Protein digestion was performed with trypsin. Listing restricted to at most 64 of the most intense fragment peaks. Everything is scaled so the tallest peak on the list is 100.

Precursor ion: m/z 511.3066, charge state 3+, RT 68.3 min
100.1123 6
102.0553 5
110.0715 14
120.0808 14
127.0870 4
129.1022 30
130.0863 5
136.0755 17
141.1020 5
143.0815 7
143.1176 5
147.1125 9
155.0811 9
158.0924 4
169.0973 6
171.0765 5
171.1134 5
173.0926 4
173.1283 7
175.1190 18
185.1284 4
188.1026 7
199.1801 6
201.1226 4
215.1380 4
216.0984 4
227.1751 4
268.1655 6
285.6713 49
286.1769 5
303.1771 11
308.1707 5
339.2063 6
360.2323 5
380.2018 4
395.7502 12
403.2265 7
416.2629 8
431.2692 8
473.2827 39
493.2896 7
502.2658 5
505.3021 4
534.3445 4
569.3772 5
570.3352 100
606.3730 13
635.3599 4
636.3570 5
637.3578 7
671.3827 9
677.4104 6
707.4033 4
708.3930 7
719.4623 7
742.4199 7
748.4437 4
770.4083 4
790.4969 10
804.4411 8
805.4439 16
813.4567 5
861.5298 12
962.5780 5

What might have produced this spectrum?
GKGHLLLAATPGLAGR - 0.99

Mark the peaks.
175.1190 y1 | 303.1771 y3 | 416.2629 y4 | 473.2827 y5 | 570.3352 y6 | 285.6713 y6(2+) | 671.3827 y7 | 742.4199 y8 | 813.4567 y9 | 380.2018 b4 | 493.2896 b5 | 606.3730 b6 | 719.4623 b7 | 360.2323 b7(2+) | 790.4969 b8 | 395.7502 b8(2+) | 861.5298 b9 | 431.2692 b9(2+) | 962.5780 b10 | 158.0924 y1-NH3 | 169.0973 b2-NH3 | 505.3021 precursor-H2O(3+) | 127.0870 internal PG-CO | 143.0815 internal AA | 143.1176 internal GL-CO | 155.0811 internal PG | 171.1134 internal GL | 173.0926 internal AT | 185.1284 internal LA | 199.1801 internal LL-CO | 227.1751 internal LL | 268.1655 internal PGL | 308.1707 internal GHL | 110.0715 Imm-H

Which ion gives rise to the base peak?
The ion at m/z 570.3352 is y6, corresponding to the last 6 residues (PGLAGR), charge 1+.

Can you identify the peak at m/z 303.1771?
The m/z 303.1771 peak is y3, meaning the last 3 residues (AGR), charge 1+.